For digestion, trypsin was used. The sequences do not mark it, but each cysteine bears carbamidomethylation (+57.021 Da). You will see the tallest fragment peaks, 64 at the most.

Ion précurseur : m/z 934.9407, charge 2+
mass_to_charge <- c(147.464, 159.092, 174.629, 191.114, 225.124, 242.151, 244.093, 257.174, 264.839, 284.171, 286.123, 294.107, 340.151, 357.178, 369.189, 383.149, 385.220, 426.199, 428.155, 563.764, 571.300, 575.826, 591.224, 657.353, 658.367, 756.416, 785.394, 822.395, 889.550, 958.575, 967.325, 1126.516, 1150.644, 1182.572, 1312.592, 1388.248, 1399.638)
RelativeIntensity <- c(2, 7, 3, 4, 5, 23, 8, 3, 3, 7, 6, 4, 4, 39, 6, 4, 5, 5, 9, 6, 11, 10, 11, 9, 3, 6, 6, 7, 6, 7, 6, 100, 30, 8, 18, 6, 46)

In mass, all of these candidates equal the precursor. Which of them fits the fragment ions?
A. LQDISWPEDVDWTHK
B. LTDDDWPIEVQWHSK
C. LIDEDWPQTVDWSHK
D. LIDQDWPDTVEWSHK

A, namely LQDISWPEDVDWTHK.

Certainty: 99%
Identified fragments: 159.092 immonium W, 225.124 b2-NH3, 242.151 b2, 244.093 QD internal, 284.171 y2, 340.151 b3-NH3, 357.178 b3, 385.220 y3, 563.764 y9^2, 571.300 y4, 785.394 y6, 1126.516 y9, 1312.592 y10, 1399.638 y11